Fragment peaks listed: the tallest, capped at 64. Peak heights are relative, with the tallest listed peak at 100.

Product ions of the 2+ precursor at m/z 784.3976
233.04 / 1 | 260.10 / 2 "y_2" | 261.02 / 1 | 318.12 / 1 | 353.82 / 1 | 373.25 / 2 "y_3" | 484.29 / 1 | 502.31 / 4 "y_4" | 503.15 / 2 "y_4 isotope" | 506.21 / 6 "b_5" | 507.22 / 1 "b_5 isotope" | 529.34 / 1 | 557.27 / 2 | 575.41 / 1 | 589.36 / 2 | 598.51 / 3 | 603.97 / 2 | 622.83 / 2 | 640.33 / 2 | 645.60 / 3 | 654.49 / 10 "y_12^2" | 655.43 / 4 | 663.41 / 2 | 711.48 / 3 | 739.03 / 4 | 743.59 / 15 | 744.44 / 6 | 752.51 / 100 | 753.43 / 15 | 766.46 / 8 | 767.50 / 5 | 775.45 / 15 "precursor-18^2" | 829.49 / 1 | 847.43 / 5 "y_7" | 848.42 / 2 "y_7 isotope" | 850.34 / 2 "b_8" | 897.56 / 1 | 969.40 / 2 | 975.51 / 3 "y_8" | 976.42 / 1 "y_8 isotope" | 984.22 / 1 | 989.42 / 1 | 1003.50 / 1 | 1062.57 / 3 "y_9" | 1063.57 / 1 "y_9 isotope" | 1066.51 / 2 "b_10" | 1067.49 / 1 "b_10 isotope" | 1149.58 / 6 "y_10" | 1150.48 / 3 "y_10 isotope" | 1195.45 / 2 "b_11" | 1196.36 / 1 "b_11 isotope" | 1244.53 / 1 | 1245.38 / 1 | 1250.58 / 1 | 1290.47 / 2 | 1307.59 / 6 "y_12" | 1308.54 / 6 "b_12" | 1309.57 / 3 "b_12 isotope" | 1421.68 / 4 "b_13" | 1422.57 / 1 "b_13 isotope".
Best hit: M[Oxidation]LGTSSKESEELLK
Match confidence: secure, 99%
Runners-up: none
Formula: C65H114N16O26S
Precursor mass error: -0.3 ppm
Intensity explained: 33%
Backbone bonds with an ion: 10 of 13
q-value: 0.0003
Protein: Centriolar coiled-coil protein of 110 kDa (CCP110, O43303)
Species: Homo sapiens
Neutral mass: 1566.781 Da
Stretches of unproven order: M1-L2, G3-T4, S9-E10

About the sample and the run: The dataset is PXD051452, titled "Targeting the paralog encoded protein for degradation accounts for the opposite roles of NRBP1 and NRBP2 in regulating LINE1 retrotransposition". Organism: Homo sapiens. CHAPS lysis, anti-NRBP1/2 or IgG immunoprecipitation on Protein G Dynabeads, 4–12% Bis-Tris gel, in-gel trypsin digestion; nanoLC C18 on LTQ Orbitrap XL (TOP5) or Orbitrap Elite (TOP25), data-dependent acquisition. Recorded for this sample: strain: MCF-7; material: cells; extract: immunoprecipitate, in-gel trypsin digest. The digestion used trypsin. The fragment scans are low resolution (about ±0.5 m/z).